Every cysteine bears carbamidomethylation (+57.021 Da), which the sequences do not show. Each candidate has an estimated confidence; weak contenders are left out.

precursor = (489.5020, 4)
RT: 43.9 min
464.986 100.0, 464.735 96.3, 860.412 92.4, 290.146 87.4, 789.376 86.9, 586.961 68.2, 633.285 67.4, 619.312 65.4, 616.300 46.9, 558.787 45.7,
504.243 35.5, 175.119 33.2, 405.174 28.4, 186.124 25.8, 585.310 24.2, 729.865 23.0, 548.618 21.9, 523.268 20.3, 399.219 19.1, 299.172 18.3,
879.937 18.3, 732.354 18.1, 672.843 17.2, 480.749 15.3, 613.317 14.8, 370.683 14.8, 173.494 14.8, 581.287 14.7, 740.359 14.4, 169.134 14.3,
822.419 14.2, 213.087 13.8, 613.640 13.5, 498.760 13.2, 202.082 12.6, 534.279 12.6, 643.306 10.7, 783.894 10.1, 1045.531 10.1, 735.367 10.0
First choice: VPN[+0.9840]GKNLDAGKAGVEVDDR
Confidence: 95%
Modified residues: deamidation on N3 | Chemical formula: C81H135N25O31 | Theoretical neutral mass: 1953.9756 Da | Precursor mass error: +1.7 ppm | Backbone bonds with an ion: 16 of 18 | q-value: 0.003
Fragment matches:
464.986 100.0 = y18(4+) 13C, 464.735 96.3 = y18(4+), 860.412 92.4 = y8, 290.146 87.4 = y2, 789.376 86.9 = y7, 586.961 68.2 = y17(3+), 633.285 67.4 = y5, 619.312 65.4 = y18(3+), 616.300 46.9 = y12(2+), 558.787 45.7 = y11(2+),
504.243 35.5 = y4, 175.119 33.2 = y1, 405.174 28.4 = y3, 186.124 25.8 = GK internal, 585.310 24.2 = unknown, 729.865 23.0 = y14(2+), 548.618 21.9 = y16(3+), 523.268 20.3 = y10(2+), 399.219 19.1 = unknown, 299.172 18.3 = unknown,
879.937 18.3 = y17(2+), 732.354 18.1 = y6, 672.843 17.2 = y13(2+), 480.749 15.3 = unknown, 613.317 14.8 = unknown, 370.683 14.8 = unknown, 173.494 14.8 = unknown, 581.287 14.7 = unknown, 740.359 14.4 = unknown, 169.134 14.3 = a2,
822.419 14.2 = y16(2+), 213.087 13.8 = PN[+0.9840] internal, 613.640 13.5 = unknown, 498.760 13.2 = unknown, 202.082 12.6 = unknown, 534.279 12.6 = unknown, 643.306 10.7 = unknown, 783.894 10.1 = unknown, 1045.531 10.1 = y10, 735.367 10.0 = unknown

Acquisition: The digesting enzyme was trypsin. Note that fragmentation was by HCD.